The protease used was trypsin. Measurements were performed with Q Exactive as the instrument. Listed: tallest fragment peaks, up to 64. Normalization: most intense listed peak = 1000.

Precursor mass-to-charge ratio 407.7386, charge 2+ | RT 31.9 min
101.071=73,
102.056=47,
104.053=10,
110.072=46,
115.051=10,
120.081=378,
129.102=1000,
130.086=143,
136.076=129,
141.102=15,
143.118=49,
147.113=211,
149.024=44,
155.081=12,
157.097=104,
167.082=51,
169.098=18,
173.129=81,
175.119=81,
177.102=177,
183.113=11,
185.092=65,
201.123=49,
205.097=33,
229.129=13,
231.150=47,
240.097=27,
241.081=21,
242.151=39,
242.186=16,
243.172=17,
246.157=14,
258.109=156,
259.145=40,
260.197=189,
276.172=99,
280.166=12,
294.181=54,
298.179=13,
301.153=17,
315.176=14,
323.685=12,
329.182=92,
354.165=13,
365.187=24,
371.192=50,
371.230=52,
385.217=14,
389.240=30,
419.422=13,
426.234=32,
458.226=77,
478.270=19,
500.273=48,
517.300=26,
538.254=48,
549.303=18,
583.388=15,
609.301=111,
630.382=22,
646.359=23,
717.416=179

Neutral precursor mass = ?
Computed: 813.463 Da. Method: (m/z − 1.00728) × 2.

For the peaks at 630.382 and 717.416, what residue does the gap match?
They sit 87.034 apart, and that matches serine (S) (residue mass 87.032).

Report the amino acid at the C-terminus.
Lysine, i.e. K.

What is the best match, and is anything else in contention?
PSLQELK (very high, 99%)

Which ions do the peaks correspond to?
101.071 is immonium Q; 102.056 is immonium E; 129.102 is y1-H2O; 130.086 is y1-NH3; 147.113 is y1; 157.097 is a2; 167.082 is b2-H2O; 185.092 is b2; 242.186 is y2-H2O; 243.172 is y2-NH3; 260.197 is y2; 280.166 is b3-H2O; 298.179 is b3; 329.182 is internal-SLQ; 371.192 is internal-LQE; 371.230 is y3-H2O; 389.240 is y3; 426.234 is b4; 458.226 is internal-SLQE; 500.273 is y4-NH3; 517.300 is y4; 538.254 is b5-NH3; 630.382 is y5; 717.416 is y6

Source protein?
Tetratricopeptide repeat protein (FUT82_11680, A0AAE6IV90, Treponema phagedenis), residues 2 to 8 (not unique: other genes encoding it, 1).

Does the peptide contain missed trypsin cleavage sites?
Zero.

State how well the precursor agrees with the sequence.
The deviation from the calculated m/z of 407.7371 is +3.7 ppm.

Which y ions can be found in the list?
y1, y2, y3, y4, y5 and y6.